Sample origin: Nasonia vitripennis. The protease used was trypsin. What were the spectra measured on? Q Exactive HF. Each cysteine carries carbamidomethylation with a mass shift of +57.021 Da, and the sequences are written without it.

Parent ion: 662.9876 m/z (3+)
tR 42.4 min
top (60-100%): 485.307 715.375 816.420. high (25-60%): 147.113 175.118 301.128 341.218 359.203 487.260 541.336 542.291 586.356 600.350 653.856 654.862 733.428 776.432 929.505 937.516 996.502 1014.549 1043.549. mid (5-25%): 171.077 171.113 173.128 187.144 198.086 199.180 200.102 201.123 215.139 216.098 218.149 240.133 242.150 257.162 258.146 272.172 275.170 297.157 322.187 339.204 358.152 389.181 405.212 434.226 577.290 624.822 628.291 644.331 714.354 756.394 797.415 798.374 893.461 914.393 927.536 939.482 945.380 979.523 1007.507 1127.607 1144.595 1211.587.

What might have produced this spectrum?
{"QSVDGNNQTNLTDIQSPR": "99%"}

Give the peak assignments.
175.118 -> y1, 198.086 -> b2-18, 216.098 -> b2, 272.172 -> y2, 297.157 -> b3-18, 359.203 -> y3, 487.260 -> y4, 600.350 -> y5, 715.375 -> y6, 816.420 -> y7, 929.505 -> y8, 1043.549 -> y9, 1144.595 -> y10
Likely co-fragmented peptide: DSNNCFTPLQK, 2+, precursor 662.30. Ions: 147.113 -> y1, 275.170 -> y2, 485.307 -> y4, 586.356 -> y5, 733.428 -> y6, 893.461 -> y7